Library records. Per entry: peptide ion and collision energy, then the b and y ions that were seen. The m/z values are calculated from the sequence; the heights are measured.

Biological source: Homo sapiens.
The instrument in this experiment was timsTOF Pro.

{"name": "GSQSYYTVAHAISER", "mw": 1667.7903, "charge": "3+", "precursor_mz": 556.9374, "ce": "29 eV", "productMz": [1309.6536,1146.5902,983.5269,882.4792,783.4108,712.3737,698.8464,686.2780,655.3304,575.3148,573.7988,504.2776,492.2671,441.7432,392.2090,391.1936,356.6905,304.1616,273.1194], "intensity": [23.6,30.3,22.8,48.0,100.0,21.3,66.6,29.1,39.8,50.4,66.2,17.7,41.3,4.3,39.4,31.5,40.6,21.3,41.7], "assignment": ["y11","y10","y9","y8","y7","y6","y12²⁺","b6","y11²⁺","y5","y10²⁺","y4","y9²⁺","y8²⁺","y7²⁺","y3","y6²⁺","y2","b3"]}

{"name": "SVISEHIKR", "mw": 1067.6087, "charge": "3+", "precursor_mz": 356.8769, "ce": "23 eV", "productMz": [769.4315,682.3995,553.3569,441.7614,416.2980,385.2194,303.2139,277.1821], "intensity": [46.9,37.4,49.0,71.4,63.3,100.0,64.6,97.9], "assignment": ["y6","y5","y4","y7²⁺","y3","y6²⁺","y2","y4²⁺"]}

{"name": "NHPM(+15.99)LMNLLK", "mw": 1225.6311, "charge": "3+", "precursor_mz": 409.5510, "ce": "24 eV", "productMz": [731.4484,618.3643,609.2814,496.1973,487.3239], "intensity": [47.1,46.1,49.0,100.0,58.8], "assignment": ["y6","y5","b5","b4","y4"]}

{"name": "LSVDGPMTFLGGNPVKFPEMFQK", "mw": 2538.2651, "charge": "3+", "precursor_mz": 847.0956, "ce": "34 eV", "productMz": [1213.5978,1120.5476,1034.5233,926.4440,869.9529,801.3811,796.4187,779.3756,739.8766,682.3229,625.8337,415.2187], "intensity": [32.4,62.2,42.6,30.4,54.1,14.9,63.5,35.8,92.6,34.4,77.1,100.0], "assignment": ["y22²⁺","y20²⁺","y18²⁺","y7","y15²⁺","b8","y14²⁺","y6","y13²⁺","y5","y10²⁺","b4"]}

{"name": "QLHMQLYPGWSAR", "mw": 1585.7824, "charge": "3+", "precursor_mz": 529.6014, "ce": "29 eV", "productMz": [1068.5295,949.4890,914.4553,836.4050,751.3920,673.3416,673.3271,638.3079,576.2889,519.2674,510.2493,418.7061,379.2088,376.1996,337.1745,319.6576,242.1499], "intensity": [11.6,4.9,15.1,20.8,2.3,100.0,23.1,34.5,21.1,19.9,8.3,20.1,12.5,24.8,24.5,18.1,16.4], "assignment": ["b9","y8","b7","y7","b6","y6","y11²⁺","b5","y5","y4","b4","y7²⁺","b3","b6²⁺","y6²⁺","b5²⁺","b2"]}

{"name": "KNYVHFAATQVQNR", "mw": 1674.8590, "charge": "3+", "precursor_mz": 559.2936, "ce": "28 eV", "productMz": [1171.5967,1034.5377,1032.5261,931.4785,887.4694,860.4413,816.4323,789.4042,774.3893,745.3951,717.3679,644.3475,642.3358,630.3302,586.3020,580.7960,516.2889,505.2769,466.2429,430.7243,417.2205,395.2057,373.2012,321.6715,289.1619,243.1452], "intensity": [30.3,24.9,27.0,4.9,31.3,42.7,21.1,41.1,82.7,38.4,43.2,100.0,87.5,22.7,47.6,23.8,74.1,49.7,85.4,81.6,56.2,6.5,62.2,30.3,39.5,38.4], "assignment": ["y10","y9","b9","b8","y8","b7","y7","b6","y13²⁺","y6","y12²⁺","y5","b5","b11²⁺","y10²⁺","b10²⁺","y4","b4","b8²⁺","b7²⁺","y3","b6²⁺","y6²⁺","b5²⁺","y2","b2"]}

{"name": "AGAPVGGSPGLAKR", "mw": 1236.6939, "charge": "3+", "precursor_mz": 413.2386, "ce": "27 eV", "productMz": [941.5527,842.4843,785.4628,641.4093,544.3566,421.7458,374.2510,321.2083], "intensity": [9.2,37.4,55.0,45.0,61.1,49.6,68.7,100.0], "assignment": ["y10","y9","y8","y6","y5","y9²⁺","y3","y6²⁺"]}

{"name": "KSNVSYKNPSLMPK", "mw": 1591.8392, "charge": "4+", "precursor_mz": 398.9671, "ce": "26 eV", "productMz": [921.4789,807.4359,786.4178,689.3634,679.3409,672.3749,632.3419,575.3221,516.2776,488.2901,461.2431,429.2456,375.2061,330.1772,244.1656], "intensity": [9.8,66.3,14.1,54.3,90.2,81.5,56.5,75.0,22.8,100.0,100.0,91.3,95.7,70.7,100.0], "assignment": ["b8","b7","y7","y12²⁺","b6","y6","y11²⁺","y5","b5","y4","b8²⁺","b4","y3","b3","y2"]}

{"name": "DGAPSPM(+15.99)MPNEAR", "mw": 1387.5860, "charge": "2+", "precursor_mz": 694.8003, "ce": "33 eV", "productMz": [1145.5078,1048.4551,961.4230,864.3702,803.3062,717.3348,586.2944,525.2303,489.2416,428.1776,341.1456,244.0928], "intensity": [26.3,18.8,40.9,41.9,22.0,45.2,75.3,100.0,57.5,36.5,34.9,67.7], "assignment": ["y10","y9","y8","y7","b8","y6","y5","b6","y4","b5","b4","b3"]}

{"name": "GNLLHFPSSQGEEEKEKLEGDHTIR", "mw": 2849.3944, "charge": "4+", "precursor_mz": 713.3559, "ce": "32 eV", "productMz": [1396.6492,1163.0533,1158.5587,1085.0245,1068.5796,1036.4982,992.9822,955.9658,949.4661,940.4847,885.4368,866.4519,856.9261,827.4006,827.3970,792.4048,779.4199,727.8835,698.3580,682.3671,663.3622,641.3365,599.3148,541.2749,535.2987,534.7935,526.3096,470.7460,433.7296,414.2039,398.2398,389.2507,349.6826,288.2030,285.1557], "intensity": [5.4,61.7,56.9,43.1,7.2,48.5,42.5,27.0,77.8,12.0,49.7,46.1,62.9,58.7,38.3,41.3,13.2,43.1,41.3,52.1,52.1,35.9,54.5,46.7,27.5,46.1,100.0,42.5,51.5,71.9,50.3,54.5,49.1,53.9,55.1], "assignment": ["b13","b21²⁺","y20²⁺","y19²⁺","y9","y18²⁺","y17²⁺","b17²⁺","y16²⁺","y8","y15²⁺","b8","y14²⁺","y7","b15²⁺","y13²⁺","b7","y12²⁺","y6","b6","y11²⁺","y5","y10²⁺","b10²⁺","b5","y9²⁺","y4","y8²⁺","b8²⁺","y7²⁺","b4","y3","y6²⁺","y2","b3"]}

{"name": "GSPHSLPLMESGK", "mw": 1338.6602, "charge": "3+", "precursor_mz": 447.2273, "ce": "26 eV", "productMz": [961.5023,761.3862,664.3334,579.2885,551.2494,466.2045,420.2089,338.6743,291.1663,242.1135], "intensity": [40.7,70.4,71.2,21.2,52.5,60.2,57.6,100.0,64.4,85.6], "assignment": ["y9","y7","y6","b6","y5","b5","y4","b7²⁺","y3","b3"]}

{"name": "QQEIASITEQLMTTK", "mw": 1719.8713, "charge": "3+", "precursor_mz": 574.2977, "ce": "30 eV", "productMz": [1222.6348,1151.5977,951.4816,871.4520,850.4339,770.4043,721.3913,657.3203,593.3327,570.2882,499.2511,480.2487,386.1670,349.2082,248.1605], "intensity": [24.5,16.6,12.9,11.7,78.5,54.6,38.6,44.2,37.4,26.4,100.0,99.4,22.7,44.2,68.7], "assignment": ["y11","y10","y8","b8","y7","b7","y6","b6","y5","b5","b4","y4","b3","y3","y2"]}

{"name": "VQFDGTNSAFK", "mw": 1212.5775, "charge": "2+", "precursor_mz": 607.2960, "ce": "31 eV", "productMz": [986.4578,839.3893,724.3624,566.2933,452.2504,365.2183], "intensity": [100.0,63.4,41.9,55.9,95.7,65.6], "assignment": ["y9","y8","y7","y5","y4","y3"]}

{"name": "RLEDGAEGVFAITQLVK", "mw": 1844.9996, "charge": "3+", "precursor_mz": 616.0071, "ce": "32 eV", "productMz": [1074.5215,919.5612,828.3846,772.4927,771.3632,701.4556,642.3206,588.3715,514.2620,414.6960,321.6639], "intensity": [53.9,25.2,46.1,70.5,48.7,47.8,54.8,19.1,63.5,100.0,69.6], "assignment": ["b10","y8","b8","y7","b7","y6","b6","y5","b4","b8²⁺","b6²⁺"]}